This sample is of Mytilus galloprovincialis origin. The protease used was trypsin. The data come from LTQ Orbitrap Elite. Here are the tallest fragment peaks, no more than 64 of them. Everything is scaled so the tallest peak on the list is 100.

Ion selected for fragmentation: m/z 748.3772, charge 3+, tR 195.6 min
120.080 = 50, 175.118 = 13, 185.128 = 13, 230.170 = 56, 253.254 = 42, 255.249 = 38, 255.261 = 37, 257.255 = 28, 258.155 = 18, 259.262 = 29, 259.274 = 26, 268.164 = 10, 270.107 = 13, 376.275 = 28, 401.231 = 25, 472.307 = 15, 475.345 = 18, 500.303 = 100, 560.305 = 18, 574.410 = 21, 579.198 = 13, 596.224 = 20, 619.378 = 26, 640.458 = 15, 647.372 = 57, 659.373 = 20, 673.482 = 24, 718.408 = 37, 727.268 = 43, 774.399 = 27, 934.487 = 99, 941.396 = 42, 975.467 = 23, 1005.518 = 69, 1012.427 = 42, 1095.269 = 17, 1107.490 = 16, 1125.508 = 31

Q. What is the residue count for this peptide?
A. Residue count: 18.

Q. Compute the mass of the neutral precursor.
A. Mass (neutral) 2242.110 Da, computed as (m/z − 1.00728) × 3.

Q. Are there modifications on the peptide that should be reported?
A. Yes. Modification list: a TMT 6/10/11-plex tag on the N-terminus, carbamidomethylation on C15 and carbamidomethylation on C16.

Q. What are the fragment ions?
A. [(120.080, "imm. F"), (175.118, "y1"), (185.128, "internal AI"), (230.170, "intact tag"), (258.155, "y2-H2O"), (401.231, "b2"), (472.307, "a3"), (500.303, "b3"), (579.198, "y4-NH3"), (596.224, "y4"), (619.378, "a4"), (647.372, "b4"), (718.408, "b5"), (727.268, "y5"), (934.487, "b7"), (941.396, "y7"), (1005.518, "b8"), (1012.427, "y8"), (1107.490, "y9-H2O"), (1125.508, "y9")]

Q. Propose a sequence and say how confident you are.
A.
1) [TMT6plex]-GNVFATDAILATLMC[Carbamidomethyl]C[Carbamidomethyl]TR	0.99

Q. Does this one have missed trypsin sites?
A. None were missed.